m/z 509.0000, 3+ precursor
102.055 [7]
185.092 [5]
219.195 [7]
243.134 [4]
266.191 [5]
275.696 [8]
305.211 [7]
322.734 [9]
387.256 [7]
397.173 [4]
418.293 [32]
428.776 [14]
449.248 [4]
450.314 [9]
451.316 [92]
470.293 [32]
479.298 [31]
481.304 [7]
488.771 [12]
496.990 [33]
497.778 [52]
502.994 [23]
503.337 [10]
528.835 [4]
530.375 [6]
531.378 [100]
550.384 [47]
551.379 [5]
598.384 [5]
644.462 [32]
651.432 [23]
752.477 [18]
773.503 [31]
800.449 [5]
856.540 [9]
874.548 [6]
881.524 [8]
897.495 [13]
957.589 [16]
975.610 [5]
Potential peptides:
- [+304.2054]-ILIETTVK[+304.2054] (almost certain)
Mods: an iTRAQ 8-plex tag on the N-terminus and an iTRAQ 8-plex tag on K8 | Elemental formula: C56[13C]14H125N15[15N]2O19 | Share of listed intensity explained: 62% | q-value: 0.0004 | Source protein: Nicotinate-nucleotide pyrophosphorylase [carboxylating] (PTTT1_LOCUS48995, A0A8J9X801) | Precursor neutral mass: 1523.978 Da
Ions assigned:
102.055	E immonium
243.134	IE internal
275.696	y2^2
305.211	whole tag
418.293	b1
451.316	y1
502.994	p-18^3
531.378	b2
550.384	y2
644.462	b3
651.432	y3
752.477	y4
773.503	b4
856.540	b5-18
874.548	b5
881.524	y5
957.589	b6-18

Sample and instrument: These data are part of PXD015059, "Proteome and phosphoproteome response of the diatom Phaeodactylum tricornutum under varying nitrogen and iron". Organism(s): Phaeodactylum tricornutum. Experimental condition: material: cells. The sample was digested using trypsin. Recorded on LTQ Orbitrap Velos.